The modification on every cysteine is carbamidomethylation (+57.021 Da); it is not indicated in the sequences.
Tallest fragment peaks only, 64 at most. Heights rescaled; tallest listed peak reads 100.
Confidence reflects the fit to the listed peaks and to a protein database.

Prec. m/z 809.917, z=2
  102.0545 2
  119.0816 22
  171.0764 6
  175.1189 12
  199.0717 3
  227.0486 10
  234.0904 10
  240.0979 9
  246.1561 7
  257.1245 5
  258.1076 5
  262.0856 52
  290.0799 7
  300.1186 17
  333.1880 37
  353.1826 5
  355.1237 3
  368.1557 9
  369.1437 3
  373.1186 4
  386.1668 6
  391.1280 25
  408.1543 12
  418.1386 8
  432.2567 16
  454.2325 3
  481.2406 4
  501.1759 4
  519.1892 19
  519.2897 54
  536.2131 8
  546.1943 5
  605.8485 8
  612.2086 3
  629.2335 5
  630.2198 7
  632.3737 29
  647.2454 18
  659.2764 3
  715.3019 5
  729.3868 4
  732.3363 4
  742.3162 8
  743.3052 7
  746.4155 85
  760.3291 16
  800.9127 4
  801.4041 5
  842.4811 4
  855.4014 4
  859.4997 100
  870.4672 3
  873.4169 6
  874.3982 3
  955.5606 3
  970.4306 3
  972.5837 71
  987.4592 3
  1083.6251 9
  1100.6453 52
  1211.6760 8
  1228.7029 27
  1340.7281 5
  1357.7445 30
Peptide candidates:
- TCEQQLLNLSVSAR (very high, 99%)
Modifications: only the fixed ones
Monoisotopic mass: 1617.8145 Da
Matched intensity: 88%
Bond coverage: 12 of 13
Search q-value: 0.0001
Observed mass: 1617.819 Da
Identified fragments: 175.12 = y1 +R; 246.16 = y2 +A; 333.19 = y3 +S; 432.26 = y4 +V; 519.29 = y5 +S; 632.37 = y6 +L; 746.42 = y7 +N; 859.50 = y8 +L; 972.58 = y9 +L; 1100.65 = y10 +Q; 1228.70 = y11 +Q; 1357.74 = y12 +E; 262.09 = b2 +TC; 391.13 = b3 +E; 519.19 = b4 +Q; 647.25 = b5 +Q; 760.33 = b6 +L; 873.42 = b7 +L; 987.46 = b8 +N; 729.39 = y7-NH3; 842.48 = y8-NH3; 955.56 = y9-NH3; 1083.63 = y10-NH3; 1211.68 = y11-NH3; 605.85 = y11-H2O++; 1340.73 = y12-NH3; 373.12 = b3-H2O; 501.18 = b4-H2O; 629.23 = b5-H2O; 630.22 = b5-NH3; 742.32 = b6-H2O; 743.31 = b6-NH3; 855.40 = b7-H2O; 970.43 = b8-NH3; 234.09 = a2; 732.34 = a6; 800.91 = parent-H2O++; 801.40 = parent-NH3++; 240.10 = int(EQ-H2O); 257.12 = int(QQ); 258.11 = int(EQ); 290.08 = int(CE); 368.16 = int(EQQ-H2O); 386.17 = int(EQQ); 418.14 = int(CEQ); 546.19 = int(CEQQ); 102.05 = immonium E

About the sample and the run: Experimental condition: run type: standard; material: synthetic tryptic peptide pool. Setup: Orbitrap Fusion ETD, HCD. The peptides are synthetic standards.